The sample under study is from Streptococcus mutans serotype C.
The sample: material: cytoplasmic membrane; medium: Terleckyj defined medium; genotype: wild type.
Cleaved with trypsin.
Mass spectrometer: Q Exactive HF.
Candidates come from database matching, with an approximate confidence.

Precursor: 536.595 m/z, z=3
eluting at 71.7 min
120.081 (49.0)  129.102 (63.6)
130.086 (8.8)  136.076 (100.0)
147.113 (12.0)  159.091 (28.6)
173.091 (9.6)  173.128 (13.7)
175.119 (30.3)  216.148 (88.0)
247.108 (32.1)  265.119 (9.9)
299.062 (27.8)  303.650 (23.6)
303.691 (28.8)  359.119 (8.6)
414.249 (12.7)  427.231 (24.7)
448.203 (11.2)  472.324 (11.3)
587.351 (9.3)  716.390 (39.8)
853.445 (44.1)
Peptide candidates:
1. EYADYLHEDLAIR (prob. 90%)
Modifications: none | Chemical formula: C72H106N18O24 | Source protein: Small ribosomal subunit protein uS3 (rpsC, P59186) | Location: 27-39 | Order not fixed by the main ion series: E1-L6, L10-I12
Labelled peaks: Imm-Y = 136.076; y1 = 175.119; a2 = 265.119; y7²⁺ = 427.231; y4 = 472.324; y5 = 587.351; y6 = 716.390; y7 = 853.445